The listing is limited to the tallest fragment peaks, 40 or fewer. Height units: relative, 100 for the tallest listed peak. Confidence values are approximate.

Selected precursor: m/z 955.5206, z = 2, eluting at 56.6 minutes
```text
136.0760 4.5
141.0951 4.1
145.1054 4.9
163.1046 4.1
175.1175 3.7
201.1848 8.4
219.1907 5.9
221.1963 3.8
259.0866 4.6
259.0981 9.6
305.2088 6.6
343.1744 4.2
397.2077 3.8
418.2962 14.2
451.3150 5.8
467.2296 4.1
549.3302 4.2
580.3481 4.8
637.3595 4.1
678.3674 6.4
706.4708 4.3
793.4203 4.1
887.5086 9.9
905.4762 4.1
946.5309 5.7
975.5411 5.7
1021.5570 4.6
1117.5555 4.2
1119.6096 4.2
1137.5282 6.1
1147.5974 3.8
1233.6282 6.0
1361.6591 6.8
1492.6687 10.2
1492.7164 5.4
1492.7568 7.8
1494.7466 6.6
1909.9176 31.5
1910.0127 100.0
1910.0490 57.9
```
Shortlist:
  (itraq8)-LMEDTENLLMQIR | 99%
Chemical formula: C74[13C]7H140N21[15N]O26S2; Theoretical neutral mass: 1908.9956 Da; Matched intensity: 18%; Bonds covered: 8 of 12; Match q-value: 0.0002; Order not shown by the fragments: T5-E6, L8-M10, Q11-I12
Fragment matches: 175.1175 = y1, 305.2088 = intact tag, 418.2962 = b1, 549.3302 = b2, 678.3674 = b3, 793.4203 = b4, 887.5086 = y7, 1137.5282 = b7, 1361.6591 = y11, 1492.7164 = y12, 1494.7466 = b10

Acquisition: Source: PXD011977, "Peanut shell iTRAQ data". The sample originates from Arachis hypogaea. Experimental condition: run type: fraction series; material: shell; extract: high-pH reversed-phase peptide fraction; itraq channels: mixed treatment conditions. Enzyme: trypsin. Spectrometer: TripleTOF 5600.